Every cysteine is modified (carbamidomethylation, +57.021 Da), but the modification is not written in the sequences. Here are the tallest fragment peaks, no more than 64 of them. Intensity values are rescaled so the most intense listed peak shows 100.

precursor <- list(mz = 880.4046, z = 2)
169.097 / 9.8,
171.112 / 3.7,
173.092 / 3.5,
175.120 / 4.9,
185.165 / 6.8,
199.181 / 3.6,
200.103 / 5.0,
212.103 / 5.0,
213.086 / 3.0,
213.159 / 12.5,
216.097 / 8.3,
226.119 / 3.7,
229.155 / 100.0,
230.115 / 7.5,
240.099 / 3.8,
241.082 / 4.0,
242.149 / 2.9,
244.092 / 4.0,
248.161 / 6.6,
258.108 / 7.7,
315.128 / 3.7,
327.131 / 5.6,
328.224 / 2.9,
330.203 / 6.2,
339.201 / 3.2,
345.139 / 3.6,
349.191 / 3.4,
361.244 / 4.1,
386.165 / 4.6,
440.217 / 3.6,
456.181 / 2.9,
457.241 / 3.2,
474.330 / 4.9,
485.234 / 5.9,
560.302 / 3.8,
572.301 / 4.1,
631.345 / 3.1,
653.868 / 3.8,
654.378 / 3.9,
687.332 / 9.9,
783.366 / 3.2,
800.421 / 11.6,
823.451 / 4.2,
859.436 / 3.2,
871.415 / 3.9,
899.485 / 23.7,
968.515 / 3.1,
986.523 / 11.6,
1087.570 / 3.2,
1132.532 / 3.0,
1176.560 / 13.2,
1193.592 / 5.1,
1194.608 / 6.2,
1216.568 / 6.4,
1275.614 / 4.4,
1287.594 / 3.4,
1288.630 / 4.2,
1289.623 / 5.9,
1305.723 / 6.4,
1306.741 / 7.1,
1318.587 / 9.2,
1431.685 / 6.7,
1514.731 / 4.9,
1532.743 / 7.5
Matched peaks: 986.523 (y8), 258.108 (b2), 230.115 (a2), 248.161 (y2), 1216.568 (y10), 327.131 (b3-H2O), 474.330 (y4), 823.451 (y7), 361.244 (y3), 241.082 (b2-NH3), 871.415 (prec-H2O²⁺), 240.099 (b2-H2O), 345.139 (b3), 1287.594 (y11), 968.515 (y8-H2O), 456.181 (b4-NH3)
Candidate peptides:
1. QESQADDYSFDLLTK (99%)
Mods: none; Molecular formula: C76H114N18O30; Calculated mass: 1758.7948 Da; Error: -0.1 ppm; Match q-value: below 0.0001; Protein: Peptidase M48, Ste24p (yggG, Q1LJF4); Protein positions: 188-202; Species: Cupriavidus metallidurans; Observed mass: 1758.795 Da; Stretches of unproven order: Q1-E2, S9-D11, T14-K15

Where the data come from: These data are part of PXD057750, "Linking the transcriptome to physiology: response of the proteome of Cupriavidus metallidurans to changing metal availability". The sample was obtained from Cupriavidus metallidurans CH34. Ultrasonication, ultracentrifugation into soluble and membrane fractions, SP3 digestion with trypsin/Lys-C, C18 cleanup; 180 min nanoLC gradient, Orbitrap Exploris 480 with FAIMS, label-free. The proteins underwent trypsin digestion. Fragmentation was carried out by HCD, with Orbitrap Exploris 480 as the instrument.